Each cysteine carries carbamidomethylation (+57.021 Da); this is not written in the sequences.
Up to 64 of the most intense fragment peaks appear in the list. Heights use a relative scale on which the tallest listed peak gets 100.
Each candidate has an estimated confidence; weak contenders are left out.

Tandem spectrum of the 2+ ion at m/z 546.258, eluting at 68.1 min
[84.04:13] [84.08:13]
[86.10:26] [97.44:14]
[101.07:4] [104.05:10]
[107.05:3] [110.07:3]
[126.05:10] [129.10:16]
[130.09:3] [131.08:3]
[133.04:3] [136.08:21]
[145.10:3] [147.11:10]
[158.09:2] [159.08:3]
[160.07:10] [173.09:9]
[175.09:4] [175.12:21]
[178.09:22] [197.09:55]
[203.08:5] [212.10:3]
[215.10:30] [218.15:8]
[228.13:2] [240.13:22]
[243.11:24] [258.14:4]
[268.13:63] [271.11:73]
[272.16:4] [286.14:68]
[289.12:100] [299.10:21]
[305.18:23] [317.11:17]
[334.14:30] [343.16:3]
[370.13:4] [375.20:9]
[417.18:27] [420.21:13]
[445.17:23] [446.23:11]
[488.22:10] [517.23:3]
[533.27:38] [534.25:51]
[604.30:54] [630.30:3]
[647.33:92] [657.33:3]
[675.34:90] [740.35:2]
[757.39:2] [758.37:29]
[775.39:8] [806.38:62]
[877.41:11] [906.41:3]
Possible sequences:
1. [+42.0106]-ATAMAASAAER | 90%
Chemical formula: C43H74N14O17S
Theoretical neutral mass: 1090.5077 Da
Share of listed intensity explained: 46%
Bond coverage: 8 of 10
From protein: Protein rogdi homolog (Rogdi, Q3TDK6)
Position in protein: 2-12
Taxon: Mus musculus
Matched peaks: 84.04: imm E-H2O | 104.05: imm M | 131.08: int AS-CO | 145.10: int TA-CO | 158.09: y1-NH3 | 159.08: int AS | 173.09: int TA | 175.09: int AM-CO | 175.12: y1 | 197.09: b2-H2O | 203.08: int AM | 215.10: b2 | 258.14: a3 | 268.13: b3-H2O | 286.14: b3 | 375.20: y3 | 417.18: b4 | 446.23: y4 | 488.22: b5 | 533.27: y5 | 604.30: y6 | 657.33: y7-H2O | 675.34: y7 | 806.38: y8 | 877.41: y9

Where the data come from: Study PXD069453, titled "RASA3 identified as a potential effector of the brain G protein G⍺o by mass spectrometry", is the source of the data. The analysed material came from Mus musculus. Recorded for this sample: material: whole brain lysate immunoprecipitate; treatment: anti-Gαo IP, GTPγS; dose: 100 µM nucleotide; extract: gel plug in-gel tryptic digest. Proteolytic enzyme: trypsin. Peptides were fragmented with HCD and the spectra were recorded on Q Exactive Plus.